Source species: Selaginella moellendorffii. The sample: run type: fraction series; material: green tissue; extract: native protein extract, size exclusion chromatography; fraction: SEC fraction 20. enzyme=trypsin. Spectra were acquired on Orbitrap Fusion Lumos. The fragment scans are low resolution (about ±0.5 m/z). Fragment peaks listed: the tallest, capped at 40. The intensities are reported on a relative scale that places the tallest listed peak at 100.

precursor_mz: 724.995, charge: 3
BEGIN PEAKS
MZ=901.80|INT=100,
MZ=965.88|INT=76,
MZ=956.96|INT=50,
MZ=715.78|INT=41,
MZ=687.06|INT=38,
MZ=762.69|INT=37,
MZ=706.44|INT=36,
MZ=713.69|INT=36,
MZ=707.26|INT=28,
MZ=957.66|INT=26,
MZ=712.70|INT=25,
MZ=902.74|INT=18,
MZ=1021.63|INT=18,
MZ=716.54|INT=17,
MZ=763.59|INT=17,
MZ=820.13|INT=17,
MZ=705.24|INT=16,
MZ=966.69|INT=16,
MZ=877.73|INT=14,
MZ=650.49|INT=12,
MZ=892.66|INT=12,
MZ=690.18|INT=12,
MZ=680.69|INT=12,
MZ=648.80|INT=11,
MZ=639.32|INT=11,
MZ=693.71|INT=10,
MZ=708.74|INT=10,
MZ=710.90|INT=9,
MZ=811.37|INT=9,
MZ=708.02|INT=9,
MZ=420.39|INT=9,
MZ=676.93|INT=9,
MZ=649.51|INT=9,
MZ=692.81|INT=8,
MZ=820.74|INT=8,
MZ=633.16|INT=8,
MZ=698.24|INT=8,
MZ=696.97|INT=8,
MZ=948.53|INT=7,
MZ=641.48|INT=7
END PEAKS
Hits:
* DKQYDLNFKEENNDGSEK 0.99
Modifications: none; Chemical formula: C91H137N25O37; Bond coverage: 8 of 17; Measured neutral mass: 2171.963 Da; Order taken from the database: Y4-D5, L6-K9, E11-N12, N13-D14, G15-K18
Marked peaks: y4 at 420.39 | y6 at 649.51 | y8 at 892.66 | y9 at 1021.63 | y13 2+ at 762.69 | y15 2+ at 901.80 | y16 2+ at 965.88 | y17 3+ at 687.06 | b5 at 650.49 | b10 2+ at 641.48 | y14 2+ or b13 2+ at 820.13 | b14 2+ or b7 at 877.73